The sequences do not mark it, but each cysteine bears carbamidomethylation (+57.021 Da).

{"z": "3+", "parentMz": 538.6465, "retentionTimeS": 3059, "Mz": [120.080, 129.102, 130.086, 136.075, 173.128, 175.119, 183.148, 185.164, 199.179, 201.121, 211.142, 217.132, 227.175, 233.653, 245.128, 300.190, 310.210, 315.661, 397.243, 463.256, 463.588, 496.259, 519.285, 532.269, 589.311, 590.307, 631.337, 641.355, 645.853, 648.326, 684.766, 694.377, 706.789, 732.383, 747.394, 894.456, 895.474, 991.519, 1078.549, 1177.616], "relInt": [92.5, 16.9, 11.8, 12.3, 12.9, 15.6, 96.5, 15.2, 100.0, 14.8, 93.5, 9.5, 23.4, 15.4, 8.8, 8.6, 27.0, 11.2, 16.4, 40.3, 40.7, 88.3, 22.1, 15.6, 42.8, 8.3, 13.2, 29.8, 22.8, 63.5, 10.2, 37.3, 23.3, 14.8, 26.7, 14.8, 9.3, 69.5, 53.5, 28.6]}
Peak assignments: imm. F 120.080; y1 175.119; int. IP-CO 183.148; a2 199.179; int. IP 211.142; int. PF-CO 217.132; b2 227.175; int. PF 245.128; int. LVS 300.190; int. PLV 310.210; y5-H2O++ 315.661; int. PLVS 397.243; y12+++ 463.256; y12+++ isotope 463.588; y8++ 496.259; y4 519.285; y10++ 589.311; y11++ 645.853; y5 648.326; y12++ 694.377; y6 747.394; y7 894.456; y8 991.519; y9 1078.549; y10 1177.616
Top hit: LIPLVSPFVEESKR
Confidence: 0.99
Next best: n/a
Modifications: none; Formula: C75H124N18O21; Calculated monoisotopic mass: 1612.9188 Da; Matched intensity: 82%; Backbone bonds with an ion: 10 of 13; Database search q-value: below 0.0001; Protein match: non-specific serine/threonine protein kinase (vps-15, Q23669); Organism: Caenorhabditis elegans

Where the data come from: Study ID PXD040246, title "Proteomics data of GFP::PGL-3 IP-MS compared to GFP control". The origin of the sample is Caenorhabditis elegans. Recorded for this sample: material: embryos; treatment: heat stress (26 °C); extract: GFP-Trap immunoprecipitation. Protease used: trypsin. The fragmentation method was HCD, and the measurements were made on Orbitrap Exploris 480.